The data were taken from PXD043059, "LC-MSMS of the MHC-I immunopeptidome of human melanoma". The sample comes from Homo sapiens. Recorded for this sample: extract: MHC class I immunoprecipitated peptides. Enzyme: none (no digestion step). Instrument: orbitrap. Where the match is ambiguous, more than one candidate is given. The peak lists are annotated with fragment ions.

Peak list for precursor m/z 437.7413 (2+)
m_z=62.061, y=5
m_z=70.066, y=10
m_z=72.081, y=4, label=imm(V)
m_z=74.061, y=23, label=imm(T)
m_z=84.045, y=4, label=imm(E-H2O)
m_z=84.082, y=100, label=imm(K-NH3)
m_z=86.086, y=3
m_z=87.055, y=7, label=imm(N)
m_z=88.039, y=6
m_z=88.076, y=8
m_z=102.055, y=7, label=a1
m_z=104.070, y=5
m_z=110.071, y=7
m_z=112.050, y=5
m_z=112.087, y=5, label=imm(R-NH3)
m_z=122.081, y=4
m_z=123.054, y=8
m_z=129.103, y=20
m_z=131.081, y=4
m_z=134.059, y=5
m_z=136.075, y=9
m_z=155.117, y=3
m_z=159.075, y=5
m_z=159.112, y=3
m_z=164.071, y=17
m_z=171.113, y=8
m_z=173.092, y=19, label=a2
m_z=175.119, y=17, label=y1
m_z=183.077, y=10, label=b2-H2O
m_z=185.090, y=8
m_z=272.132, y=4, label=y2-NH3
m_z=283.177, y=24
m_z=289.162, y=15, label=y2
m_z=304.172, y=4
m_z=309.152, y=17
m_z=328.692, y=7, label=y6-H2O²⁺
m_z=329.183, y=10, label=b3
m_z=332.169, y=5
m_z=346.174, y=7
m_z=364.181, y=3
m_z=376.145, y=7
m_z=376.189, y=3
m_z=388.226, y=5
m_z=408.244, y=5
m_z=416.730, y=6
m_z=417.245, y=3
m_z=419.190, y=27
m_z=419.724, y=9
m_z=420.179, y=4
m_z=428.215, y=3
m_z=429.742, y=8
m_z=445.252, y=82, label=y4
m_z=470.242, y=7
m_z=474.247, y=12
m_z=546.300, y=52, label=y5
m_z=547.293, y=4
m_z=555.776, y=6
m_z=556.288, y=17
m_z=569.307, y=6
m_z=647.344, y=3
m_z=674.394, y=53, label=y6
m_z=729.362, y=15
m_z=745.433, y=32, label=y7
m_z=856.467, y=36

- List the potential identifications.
  EAKTGVNR, 0.98

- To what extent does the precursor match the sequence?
  m/z (calc) = 437.7407; error = +1.4 ppm.

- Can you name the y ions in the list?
  y1, y2, y4, y5, y6 and y7.

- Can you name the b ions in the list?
  b3.